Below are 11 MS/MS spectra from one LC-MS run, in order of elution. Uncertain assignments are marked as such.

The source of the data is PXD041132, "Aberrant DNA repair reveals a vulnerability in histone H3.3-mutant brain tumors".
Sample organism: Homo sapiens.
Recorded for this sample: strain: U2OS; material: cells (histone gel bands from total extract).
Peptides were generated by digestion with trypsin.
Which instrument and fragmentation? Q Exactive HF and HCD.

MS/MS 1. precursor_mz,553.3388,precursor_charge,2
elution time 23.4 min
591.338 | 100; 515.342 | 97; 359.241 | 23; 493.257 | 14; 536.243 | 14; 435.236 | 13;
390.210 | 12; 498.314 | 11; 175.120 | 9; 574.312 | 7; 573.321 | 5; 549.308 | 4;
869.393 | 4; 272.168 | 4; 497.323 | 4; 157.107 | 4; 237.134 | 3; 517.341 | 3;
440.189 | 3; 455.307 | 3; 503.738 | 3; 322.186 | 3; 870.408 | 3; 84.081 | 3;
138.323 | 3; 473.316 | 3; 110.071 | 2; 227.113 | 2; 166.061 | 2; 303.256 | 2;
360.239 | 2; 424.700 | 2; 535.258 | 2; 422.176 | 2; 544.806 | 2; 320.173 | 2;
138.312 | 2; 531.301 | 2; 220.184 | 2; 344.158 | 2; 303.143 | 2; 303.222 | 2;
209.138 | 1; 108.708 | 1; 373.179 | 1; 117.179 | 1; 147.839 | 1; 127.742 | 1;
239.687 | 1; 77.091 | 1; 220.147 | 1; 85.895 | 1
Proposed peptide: unidentified

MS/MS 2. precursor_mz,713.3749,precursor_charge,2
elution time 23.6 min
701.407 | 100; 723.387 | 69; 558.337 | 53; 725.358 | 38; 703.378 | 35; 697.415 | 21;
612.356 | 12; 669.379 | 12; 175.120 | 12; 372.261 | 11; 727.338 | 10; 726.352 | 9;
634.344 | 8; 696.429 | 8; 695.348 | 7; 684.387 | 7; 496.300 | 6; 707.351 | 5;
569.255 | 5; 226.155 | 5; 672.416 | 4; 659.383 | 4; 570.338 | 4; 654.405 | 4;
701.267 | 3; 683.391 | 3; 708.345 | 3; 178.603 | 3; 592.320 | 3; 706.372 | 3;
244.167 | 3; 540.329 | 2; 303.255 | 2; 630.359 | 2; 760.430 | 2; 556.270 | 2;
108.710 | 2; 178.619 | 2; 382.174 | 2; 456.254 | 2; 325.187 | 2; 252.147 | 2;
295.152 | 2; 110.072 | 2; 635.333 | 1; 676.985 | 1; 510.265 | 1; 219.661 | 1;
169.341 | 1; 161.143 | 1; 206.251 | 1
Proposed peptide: none found

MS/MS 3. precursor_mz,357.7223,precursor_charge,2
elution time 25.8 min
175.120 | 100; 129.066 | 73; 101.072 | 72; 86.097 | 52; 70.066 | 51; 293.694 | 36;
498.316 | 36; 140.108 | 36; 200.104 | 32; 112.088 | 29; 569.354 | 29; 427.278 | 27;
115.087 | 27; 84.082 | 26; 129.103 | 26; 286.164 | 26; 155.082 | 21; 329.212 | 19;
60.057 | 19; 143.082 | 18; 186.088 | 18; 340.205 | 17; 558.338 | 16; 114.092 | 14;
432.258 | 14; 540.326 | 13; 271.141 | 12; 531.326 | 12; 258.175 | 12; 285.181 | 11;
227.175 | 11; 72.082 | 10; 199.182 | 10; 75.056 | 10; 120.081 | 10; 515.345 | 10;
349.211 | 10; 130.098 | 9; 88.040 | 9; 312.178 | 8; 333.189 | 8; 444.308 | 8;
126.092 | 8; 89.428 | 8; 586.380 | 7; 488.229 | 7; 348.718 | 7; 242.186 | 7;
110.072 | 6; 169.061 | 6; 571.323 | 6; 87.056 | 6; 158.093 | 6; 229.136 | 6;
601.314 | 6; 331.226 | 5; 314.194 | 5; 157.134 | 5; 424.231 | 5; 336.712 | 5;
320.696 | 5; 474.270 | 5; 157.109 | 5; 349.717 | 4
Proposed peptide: GAAALRR (prob. 0.85)
Mods: none
Calculated monoisotopic mass: 713.4297 Da
Error: +0.5 ppm
Explained intensity: 58%
Bond coverage: 5 of 6
Order not shown by the fragments: L5-R6
Ions assigned:
175.120 | 100 [y1]; 129.066 | 73 [b2]; 101.072 | 72 [a2]; 86.097 | 52 [immonium L/I]; 70.066 | 51 [?]; 293.694 | 36 [y5++];
498.316 | 36 [y4-NH3]; 140.108 | 36 [?]; 200.104 | 32 [b3]; 112.088 | 29 [immonium R-NH3]; 569.354 | 29 [y5-NH3]; 427.278 | 27 [y3-NH3];
115.087 | 27 [int(AA-CO)]; 84.082 | 26 [?]; 129.103 | 26 [?]; 286.164 | 26 [?]; 155.082 | 21 [?]; 329.212 | 19 [y6++];
60.057 | 19 [?]; 143.082 | 18 [int(AA)]; 186.088 | 18 [?]; 340.205 | 17 [?]; 558.338 | 16 [?]; 114.092 | 14 [?];
432.258 | 14 [?]; 540.326 | 13 [b6]; 271.141 | 12 [b4]; 531.326 | 12 [?]; 258.175 | 12 [y4++]; 285.181 | 11 [y5-NH3++];
227.175 | 11 [?]; 72.082 | 10 [?]; 199.182 | 10 [?]; 75.056 | 10 [?]; 120.081 | 10 [?]; 515.345 | 10 [y4];
349.211 | 10 [precursor-NH3++]; 130.098 | 9 [?]; 88.040 | 9 [?]; 312.178 | 8 [?]; 333.189 | 8 [?]; 444.308 | 8 [y3];
126.092 | 8 [?]; 89.428 | 8 [?]; 586.380 | 7 [y5]; 488.229 | 7 [?]; 348.718 | 7 [precursor-H2O++]; 242.186 | 7 [?];
110.072 | 6 [?]; 169.061 | 6 [?]; 571.323 | 6 [?]; 87.056 | 6 [?]; 158.093 | 6 [y1-NH3]; 229.136 | 6 [?];
601.314 | 6 [?]; 331.226 | 5 [?]; 314.194 | 5 [y2-NH3]; 157.134 | 5 [?]; 424.231 | 5 [?]; 336.712 | 5 [?];
320.696 | 5 [y6-NH3++]; 474.270 | 5 [?]; 157.109 | 5 [y1-H2O]; 349.717 | 4 [?]

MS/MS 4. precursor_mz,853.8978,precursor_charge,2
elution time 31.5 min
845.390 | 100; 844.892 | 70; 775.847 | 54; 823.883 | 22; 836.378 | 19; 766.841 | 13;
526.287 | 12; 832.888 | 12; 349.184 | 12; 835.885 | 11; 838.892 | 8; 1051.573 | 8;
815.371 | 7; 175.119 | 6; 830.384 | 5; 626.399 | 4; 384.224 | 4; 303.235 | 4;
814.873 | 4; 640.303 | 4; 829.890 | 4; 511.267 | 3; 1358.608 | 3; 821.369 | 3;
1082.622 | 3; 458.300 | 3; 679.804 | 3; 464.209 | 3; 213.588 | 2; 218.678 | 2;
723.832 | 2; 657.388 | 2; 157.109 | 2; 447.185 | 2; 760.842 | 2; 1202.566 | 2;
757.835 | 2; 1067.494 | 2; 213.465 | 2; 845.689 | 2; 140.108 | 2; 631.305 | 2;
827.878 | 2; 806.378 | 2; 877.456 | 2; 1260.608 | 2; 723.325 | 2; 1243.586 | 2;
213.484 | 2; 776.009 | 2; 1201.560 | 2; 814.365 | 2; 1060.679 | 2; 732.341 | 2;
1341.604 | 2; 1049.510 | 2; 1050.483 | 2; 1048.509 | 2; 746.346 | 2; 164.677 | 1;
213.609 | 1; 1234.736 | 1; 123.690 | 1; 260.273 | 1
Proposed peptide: RGPAEESSSWRDSSR (prob. 0.99)
Mods: none
Calculated monoisotopic mass: 1705.7768 Da
Error: +2.5 ppm
Explained intensity: 62%
Bond coverage: 9 of 14
Order not shown by the fragments: G2-E5, W10-R11
Ions assigned:
845.390 | 100 [precursor-NH3++]; 844.892 | 70 [precursor-H2O++]; 775.847 | 54 [y14++]; 823.883 | 22 [?]; 836.378 | 19 [?]; 766.841 | 13 [b14++];
526.287 | 12 [?]; 832.888 | 12 [?]; 349.184 | 12 [y3]; 835.885 | 11 [?]; 838.892 | 8 [?]; 1051.573 | 8 [?];
815.371 | 7 [?]; 175.119 | 6 [y1]; 830.384 | 5 [?]; 626.399 | 4 [?]; 384.224 | 4 [?]; 303.235 | 4 [?];
814.873 | 4 [?]; 640.303 | 4 [b6]; 829.890 | 4 [?]; 511.267 | 3 [b5]; 1358.608 | 3 [b12]; 821.369 | 3 [?];
1082.622 | 3 [?]; 458.300 | 3 [?]; 679.804 | 3 [b12++]; 464.209 | 3 [y4]; 213.588 | 2 [?]; 218.678 | 2 [?];
723.832 | 2 [b13++ iso1]; 657.388 | 2 [?]; 157.109 | 2 [y1-H2O]; 447.185 | 2 [y4-NH3]; 760.842 | 2 [?]; 1202.566 | 2 [?];
757.835 | 2 [b14-H2O++]; 1067.494 | 2 [y9]; 213.465 | 2 [?]; 845.689 | 2 [?]; 140.108 | 2 [?]; 631.305 | 2 [?];
827.878 | 2 [?]; 806.378 | 2 [y6]; 877.456 | 2 [?]; 1260.608 | 2 [?]; 723.325 | 2 [b13++]; 1243.586 | 2 [b11];
213.484 | 2 [?]; 776.009 | 2 [?]; 1201.560 | 2 [?]; 814.365 | 2 [b8]; 1060.679 | 2 [?]; 732.341 | 2 [?];
1341.604 | 2 [b12-NH3]; 1049.510 | 2 [?]; 1050.483 | 2 [?]; 1048.509 | 2 [?]; 746.346 | 2 [?]; 164.677 | 1 [?];
213.609 | 1 [?]; 1234.736 | 1 [?]; 123.690 | 1 [?]; 260.273 | 1 [?]

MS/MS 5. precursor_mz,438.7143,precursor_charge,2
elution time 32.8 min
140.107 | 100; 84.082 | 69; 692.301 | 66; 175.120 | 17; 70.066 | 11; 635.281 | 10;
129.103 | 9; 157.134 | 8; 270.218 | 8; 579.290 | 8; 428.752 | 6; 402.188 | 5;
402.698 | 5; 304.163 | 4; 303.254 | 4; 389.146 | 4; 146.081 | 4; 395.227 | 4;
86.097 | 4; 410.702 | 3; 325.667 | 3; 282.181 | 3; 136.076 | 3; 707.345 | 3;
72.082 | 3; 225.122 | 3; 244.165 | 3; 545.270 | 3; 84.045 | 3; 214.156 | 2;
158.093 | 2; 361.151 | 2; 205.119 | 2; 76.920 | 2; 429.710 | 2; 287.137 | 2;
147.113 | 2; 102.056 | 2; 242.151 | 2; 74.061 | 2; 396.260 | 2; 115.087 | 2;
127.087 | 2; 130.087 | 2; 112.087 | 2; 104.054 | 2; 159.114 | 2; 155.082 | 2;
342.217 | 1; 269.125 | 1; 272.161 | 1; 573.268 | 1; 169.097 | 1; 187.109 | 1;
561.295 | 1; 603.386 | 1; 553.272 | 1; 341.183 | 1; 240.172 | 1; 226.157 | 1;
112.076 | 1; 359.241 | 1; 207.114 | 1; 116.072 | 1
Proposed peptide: unknown

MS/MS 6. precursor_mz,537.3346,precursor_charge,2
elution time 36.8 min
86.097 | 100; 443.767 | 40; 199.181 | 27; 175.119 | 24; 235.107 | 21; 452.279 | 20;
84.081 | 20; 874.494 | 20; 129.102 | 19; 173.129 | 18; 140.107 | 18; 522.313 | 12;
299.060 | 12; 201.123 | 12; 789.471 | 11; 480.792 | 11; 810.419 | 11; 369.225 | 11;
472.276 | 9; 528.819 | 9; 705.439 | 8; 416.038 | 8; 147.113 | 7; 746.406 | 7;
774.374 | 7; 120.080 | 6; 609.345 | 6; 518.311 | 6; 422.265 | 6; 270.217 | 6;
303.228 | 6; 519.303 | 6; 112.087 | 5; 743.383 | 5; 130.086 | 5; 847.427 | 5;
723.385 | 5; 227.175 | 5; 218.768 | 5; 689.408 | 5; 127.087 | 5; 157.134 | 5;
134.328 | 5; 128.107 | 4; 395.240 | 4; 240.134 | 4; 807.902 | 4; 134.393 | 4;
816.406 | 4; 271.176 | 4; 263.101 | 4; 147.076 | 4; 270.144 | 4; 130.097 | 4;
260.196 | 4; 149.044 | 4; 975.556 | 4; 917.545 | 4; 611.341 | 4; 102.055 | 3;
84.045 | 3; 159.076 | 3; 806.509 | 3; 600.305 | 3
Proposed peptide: unidentified

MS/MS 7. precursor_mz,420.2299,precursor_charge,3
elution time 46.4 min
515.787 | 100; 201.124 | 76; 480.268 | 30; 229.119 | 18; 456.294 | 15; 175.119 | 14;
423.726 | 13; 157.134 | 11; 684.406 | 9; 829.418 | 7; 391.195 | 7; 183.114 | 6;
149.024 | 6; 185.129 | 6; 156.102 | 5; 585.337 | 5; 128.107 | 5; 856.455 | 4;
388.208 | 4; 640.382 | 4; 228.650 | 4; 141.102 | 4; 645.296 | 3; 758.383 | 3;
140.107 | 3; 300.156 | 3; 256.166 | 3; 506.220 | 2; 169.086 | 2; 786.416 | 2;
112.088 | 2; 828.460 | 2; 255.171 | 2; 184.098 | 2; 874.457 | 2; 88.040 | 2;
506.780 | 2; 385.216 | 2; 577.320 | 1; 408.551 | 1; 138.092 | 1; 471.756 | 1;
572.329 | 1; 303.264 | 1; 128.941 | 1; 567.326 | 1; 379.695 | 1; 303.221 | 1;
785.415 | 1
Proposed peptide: DLALAIRDSER (prob. 0.99)
Mods: none
Calculated monoisotopic mass: 1257.6677 Da
Error: +0.1 ppm
Explained intensity: 77%
Bond coverage: 8 of 10
Order not shown by the fragments: I6-R7, S9-E10
Ions assigned:
515.787 | 100 [y9++]; 201.124 | 76 [a2]; 480.268 | 30 [y8++]; 229.119 | 18 [b2]; 456.294 | 15 [?]; 175.119 | 14 [y1];
423.726 | 13 [y7++]; 157.134 | 11 [int(LA-CO)]; 684.406 | 9 [?]; 829.418 | 7 [y7-NH3]; 391.195 | 7 [y3]; 183.114 | 6 [?];
149.024 | 6 [?]; 185.129 | 6 [int(LA)]; 156.102 | 5 [?]; 585.337 | 5 [?]; 128.107 | 5 [?]; 856.455 | 4 [?];
388.208 | 4 [y6++]; 640.382 | 4 [?]; 228.650 | 4 [?]; 141.102 | 4 [?]; 645.296 | 3 [y5-NH3]; 758.383 | 3 [y6-NH3];
140.107 | 3 [?]; 300.156 | 3 [b3]; 256.166 | 3 [int(ALA)]; 506.220 | 2 [y4]; 169.086 | 2 [?]; 786.416 | 2 [?];
112.088 | 2 [immonium R-NH3]; 828.460 | 2 [?]; 255.171 | 2 [?]; 184.098 | 2 [?]; 874.457 | 2 [?]; 88.040 | 2 [a1];
506.780 | 2 [y9-H2O++]; 385.216 | 2 [?]; 577.320 | 1 [?]; 408.551 | 1 [?]; 138.092 | 1 [?]; 471.756 | 1 [y8-NH3++];
572.329 | 1 [y10++]; 303.264 | 1 [?]; 128.941 | 1 [?]; 567.326 | 1 [?]; 379.695 | 1 [y6-NH3++]; 303.221 | 1 [?];
785.415 | 1 [?]

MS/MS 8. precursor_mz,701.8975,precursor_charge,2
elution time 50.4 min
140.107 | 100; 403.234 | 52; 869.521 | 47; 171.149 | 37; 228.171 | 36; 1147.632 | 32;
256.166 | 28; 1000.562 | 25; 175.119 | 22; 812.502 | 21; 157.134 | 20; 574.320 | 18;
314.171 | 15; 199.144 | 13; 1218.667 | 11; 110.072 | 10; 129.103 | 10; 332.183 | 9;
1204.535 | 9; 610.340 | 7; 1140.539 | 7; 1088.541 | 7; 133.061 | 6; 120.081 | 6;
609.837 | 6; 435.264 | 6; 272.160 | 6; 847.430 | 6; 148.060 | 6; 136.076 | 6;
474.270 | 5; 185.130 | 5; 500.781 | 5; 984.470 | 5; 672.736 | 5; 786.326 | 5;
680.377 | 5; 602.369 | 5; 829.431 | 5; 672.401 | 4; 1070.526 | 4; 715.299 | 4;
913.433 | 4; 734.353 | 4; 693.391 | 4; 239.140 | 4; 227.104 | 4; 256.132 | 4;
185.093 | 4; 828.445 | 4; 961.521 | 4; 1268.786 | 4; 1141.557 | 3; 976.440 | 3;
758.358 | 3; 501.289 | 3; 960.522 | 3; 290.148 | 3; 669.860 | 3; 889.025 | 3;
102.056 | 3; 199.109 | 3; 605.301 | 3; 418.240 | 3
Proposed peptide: unassigned

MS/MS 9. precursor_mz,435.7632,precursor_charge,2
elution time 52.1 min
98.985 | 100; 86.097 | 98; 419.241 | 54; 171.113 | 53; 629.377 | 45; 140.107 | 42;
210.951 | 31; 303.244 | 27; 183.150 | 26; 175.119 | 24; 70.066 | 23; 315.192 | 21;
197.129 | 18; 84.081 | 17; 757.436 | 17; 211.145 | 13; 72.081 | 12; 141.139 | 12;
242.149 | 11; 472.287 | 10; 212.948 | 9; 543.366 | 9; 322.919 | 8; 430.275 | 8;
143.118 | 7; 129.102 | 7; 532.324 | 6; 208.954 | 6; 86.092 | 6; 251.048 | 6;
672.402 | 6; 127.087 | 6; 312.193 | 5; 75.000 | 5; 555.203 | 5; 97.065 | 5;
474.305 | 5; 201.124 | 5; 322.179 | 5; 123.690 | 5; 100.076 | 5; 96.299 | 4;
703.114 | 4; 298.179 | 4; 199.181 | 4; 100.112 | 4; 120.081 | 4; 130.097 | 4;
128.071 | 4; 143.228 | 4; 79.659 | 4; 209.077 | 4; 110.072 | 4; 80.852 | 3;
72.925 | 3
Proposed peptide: LGAPLPFR (prob. 0.90)
Mods: none
Calculated monoisotopic mass: 869.5123 Da
Error: -0.5 ppm
Explained intensity: 48%
Bond coverage: 6 of 7
Order not shown by the fragments: P6-F7
Ions assigned:
98.985 | 100 [?]; 86.097 | 98 [immonium L/I]; 419.241 | 54 [y3]; 171.113 | 53 [b2]; 629.377 | 45 [y5]; 140.107 | 42 [?];
210.951 | 31 [?]; 303.244 | 27 [?]; 183.150 | 26 [int(PL-CO)]; 175.119 | 24 [y1]; 70.066 | 23 [immonium P]; 315.192 | 21 [y5++];
197.129 | 18 [?]; 84.081 | 17 [?]; 757.436 | 17 [y7]; 211.145 | 13 [int(PL)]; 72.081 | 12 [?]; 141.139 | 12 [?];
242.149 | 11 [b3]; 472.287 | 10 [?]; 212.948 | 9 [?]; 543.366 | 9 [?]; 322.919 | 8 [?]; 430.275 | 8 [?];
143.118 | 7 [a2]; 129.102 | 7 [?]; 532.324 | 6 [y4]; 208.954 | 6 [?]; 86.092 | 6 [?]; 251.048 | 6 [?];
672.402 | 6 [?]; 127.087 | 6 [?]; 312.193 | 5 [?]; 75.000 | 5 [?]; 555.203 | 5 [?]; 97.065 | 5 [?];
474.305 | 5 [?]; 201.124 | 5 [?]; 322.179 | 5 [?]; 123.690 | 5 [?]; 100.076 | 5 [?]; 96.299 | 4 [?];
703.114 | 4 [?]; 298.179 | 4 [?]; 199.181 | 4 [?]; 100.112 | 4 [?]; 120.081 | 4 [immonium F]; 130.097 | 4 [?];
128.071 | 4 [?]; 143.228 | 4 [?]; 79.659 | 4 [?]; 209.077 | 4 [?]; 110.072 | 4 [?]; 80.852 | 3 [?];
72.925 | 3 [?]

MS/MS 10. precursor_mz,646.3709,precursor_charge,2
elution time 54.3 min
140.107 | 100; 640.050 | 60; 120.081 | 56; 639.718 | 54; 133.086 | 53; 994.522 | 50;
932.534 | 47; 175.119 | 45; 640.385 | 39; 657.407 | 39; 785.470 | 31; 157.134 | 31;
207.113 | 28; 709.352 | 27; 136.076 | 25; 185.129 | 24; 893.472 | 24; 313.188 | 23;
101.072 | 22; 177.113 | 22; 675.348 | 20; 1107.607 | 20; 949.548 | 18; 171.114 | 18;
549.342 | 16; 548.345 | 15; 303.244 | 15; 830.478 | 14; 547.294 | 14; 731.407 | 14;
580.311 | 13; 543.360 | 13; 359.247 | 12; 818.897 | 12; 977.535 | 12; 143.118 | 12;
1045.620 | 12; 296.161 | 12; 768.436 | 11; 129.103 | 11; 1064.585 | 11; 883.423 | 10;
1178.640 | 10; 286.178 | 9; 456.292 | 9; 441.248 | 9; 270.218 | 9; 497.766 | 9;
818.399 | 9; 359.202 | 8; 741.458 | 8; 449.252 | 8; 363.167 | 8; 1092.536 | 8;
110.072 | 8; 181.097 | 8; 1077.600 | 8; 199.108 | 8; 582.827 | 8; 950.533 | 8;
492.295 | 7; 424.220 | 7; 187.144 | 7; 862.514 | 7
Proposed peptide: unassigned

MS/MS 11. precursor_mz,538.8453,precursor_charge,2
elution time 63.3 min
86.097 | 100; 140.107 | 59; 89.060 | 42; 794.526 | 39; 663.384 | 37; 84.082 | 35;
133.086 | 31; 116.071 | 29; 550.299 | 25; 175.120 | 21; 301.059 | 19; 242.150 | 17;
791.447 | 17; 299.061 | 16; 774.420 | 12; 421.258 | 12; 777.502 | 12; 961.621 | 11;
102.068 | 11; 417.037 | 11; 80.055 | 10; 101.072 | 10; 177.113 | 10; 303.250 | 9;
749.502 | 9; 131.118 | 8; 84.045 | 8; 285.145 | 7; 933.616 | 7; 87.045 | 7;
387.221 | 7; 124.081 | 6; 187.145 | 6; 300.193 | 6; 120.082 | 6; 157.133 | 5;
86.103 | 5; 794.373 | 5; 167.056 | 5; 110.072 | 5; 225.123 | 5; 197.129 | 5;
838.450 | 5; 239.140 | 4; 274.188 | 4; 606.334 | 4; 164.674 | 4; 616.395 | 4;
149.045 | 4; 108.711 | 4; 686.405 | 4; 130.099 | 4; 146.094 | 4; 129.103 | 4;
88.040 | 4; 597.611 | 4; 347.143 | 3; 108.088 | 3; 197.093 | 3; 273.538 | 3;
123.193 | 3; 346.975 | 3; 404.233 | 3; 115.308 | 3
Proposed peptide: no confident match